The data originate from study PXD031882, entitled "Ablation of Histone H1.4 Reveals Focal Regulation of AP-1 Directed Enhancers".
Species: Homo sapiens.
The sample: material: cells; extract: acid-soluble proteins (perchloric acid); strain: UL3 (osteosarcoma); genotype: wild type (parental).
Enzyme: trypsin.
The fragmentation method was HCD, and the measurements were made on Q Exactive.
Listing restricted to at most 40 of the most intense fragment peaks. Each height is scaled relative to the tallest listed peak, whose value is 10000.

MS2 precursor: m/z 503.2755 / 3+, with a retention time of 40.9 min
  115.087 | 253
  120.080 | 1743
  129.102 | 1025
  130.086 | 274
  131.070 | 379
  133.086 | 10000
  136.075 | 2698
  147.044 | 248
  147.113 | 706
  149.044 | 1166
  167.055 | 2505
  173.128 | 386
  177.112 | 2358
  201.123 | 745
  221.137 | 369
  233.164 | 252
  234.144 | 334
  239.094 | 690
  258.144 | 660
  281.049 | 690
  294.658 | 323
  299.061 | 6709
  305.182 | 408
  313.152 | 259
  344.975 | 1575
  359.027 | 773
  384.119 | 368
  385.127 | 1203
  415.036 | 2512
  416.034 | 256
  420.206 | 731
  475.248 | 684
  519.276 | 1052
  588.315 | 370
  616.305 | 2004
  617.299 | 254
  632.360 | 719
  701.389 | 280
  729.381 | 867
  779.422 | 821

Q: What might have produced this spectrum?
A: SGRDSLIFLVDASK
Reliability: 99%

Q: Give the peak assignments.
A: 120.080 = imm F | 129.102 = y(1)-H2O | 130.086 = y(1)-NH3 | 147.113 = y(1) | 234.144 = y(2) | 305.182 = y(3) | 420.206 = y(4) | 519.276 = y(5) | 616.305 = b(6) | 632.360 = y(6) | 701.389 = a(7) | 729.381 = b(7) | 779.422 = y(7)